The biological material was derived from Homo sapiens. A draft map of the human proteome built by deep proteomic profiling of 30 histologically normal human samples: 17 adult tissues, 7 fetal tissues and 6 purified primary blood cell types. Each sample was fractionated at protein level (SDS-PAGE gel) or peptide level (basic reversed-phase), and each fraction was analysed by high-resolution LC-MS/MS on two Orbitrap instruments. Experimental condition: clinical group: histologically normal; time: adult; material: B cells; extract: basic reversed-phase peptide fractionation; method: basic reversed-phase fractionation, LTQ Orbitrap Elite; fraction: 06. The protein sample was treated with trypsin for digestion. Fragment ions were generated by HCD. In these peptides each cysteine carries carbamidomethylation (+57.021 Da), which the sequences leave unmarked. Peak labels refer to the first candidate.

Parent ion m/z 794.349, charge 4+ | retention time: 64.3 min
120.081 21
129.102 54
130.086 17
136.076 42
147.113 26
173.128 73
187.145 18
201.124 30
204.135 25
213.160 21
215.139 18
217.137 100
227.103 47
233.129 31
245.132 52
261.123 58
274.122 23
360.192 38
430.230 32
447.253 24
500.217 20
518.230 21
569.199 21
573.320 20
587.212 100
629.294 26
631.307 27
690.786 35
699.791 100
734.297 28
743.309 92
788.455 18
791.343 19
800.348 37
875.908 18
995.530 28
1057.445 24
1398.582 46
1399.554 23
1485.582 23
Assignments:
ion	m/z
y1-H2O	129.10
y1-NH3	130.09
immonium Y	136.08
y1	147.11
int(LS-CO)	173.13
int(LS)	201.12
y2	204.14
int(VL)	213.16
a2	217.14
int(PE)	227.10
int(PY-CO)	233.13
b2	245.13
int(PY)	261.12
int(PYV)	360.19
y4-NH3	430.23
y4	447.25
b5-H2O	500.22
b5	518.23
int(PEMND)	587.21
b6	631.31
y12-H2O++	690.79
y12++	699.79
y13-H2O++	734.30
y13++	743.31
y14-NH3++	791.34
y9	1057.45
y12	1398.58
y13	1485.58
Likeliest peptide: MLESGLPEMNDPYVLSPEDDDDHQKDGK, probability 90%
Explained intensity: 82% | Bonds covered: 9 of 27 | Observed mass: 3173.367 Da | Order not fixed by the main ion series: M1-L2, E3-G5, P7-L15, P17-D19, D20-Q24, K25-D26